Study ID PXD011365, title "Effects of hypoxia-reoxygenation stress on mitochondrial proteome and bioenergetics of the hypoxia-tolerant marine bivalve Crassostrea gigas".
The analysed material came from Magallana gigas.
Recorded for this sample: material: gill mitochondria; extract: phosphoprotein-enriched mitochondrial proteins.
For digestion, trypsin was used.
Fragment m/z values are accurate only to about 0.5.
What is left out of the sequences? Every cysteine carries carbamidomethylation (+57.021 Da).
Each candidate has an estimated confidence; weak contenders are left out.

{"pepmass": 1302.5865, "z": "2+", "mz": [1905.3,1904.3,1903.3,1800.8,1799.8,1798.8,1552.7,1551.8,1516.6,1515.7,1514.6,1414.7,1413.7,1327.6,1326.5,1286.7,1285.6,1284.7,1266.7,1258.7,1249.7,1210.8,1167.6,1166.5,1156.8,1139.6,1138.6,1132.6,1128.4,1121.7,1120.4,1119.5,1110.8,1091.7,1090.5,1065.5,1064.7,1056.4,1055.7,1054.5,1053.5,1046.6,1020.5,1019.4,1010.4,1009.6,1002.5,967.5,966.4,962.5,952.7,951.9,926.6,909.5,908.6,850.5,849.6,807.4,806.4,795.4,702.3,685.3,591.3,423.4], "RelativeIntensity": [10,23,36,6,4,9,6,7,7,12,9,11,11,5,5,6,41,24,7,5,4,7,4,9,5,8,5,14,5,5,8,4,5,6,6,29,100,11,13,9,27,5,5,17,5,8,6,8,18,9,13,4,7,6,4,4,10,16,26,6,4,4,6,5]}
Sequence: GQYQPQPYQTSCISCPANTFTR [0.99]
Formula: C111H166N32O37S2
Bonds covered: 11 of 21
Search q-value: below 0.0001
Explained peaks:
y(3): 423.4
b(6)-17: 685.3
b(6): 702.3
y(7): 806.4
y(7) isotope: 807.4
y(16)^2: 951.9
b(8): 962.5
y(8): 966.4
y(8) isotope: 967.5
y(9): 1053.5
y(9) isotope: 1054.5
y(18)-18^2: 1055.7
y(18)^2: 1064.7
b(9): 1090.5
y(19)-18^2: 1119.5
y(10): 1166.5
y(10) isotope: 1167.6
y(11): 1326.5
y(12): 1413.7
y(12) isotope: 1414.7
y(13): 1514.6
b(13): 1551.8
b(13) isotope: 1552.7
b(15): 1798.8
b(15) isotope: 1799.8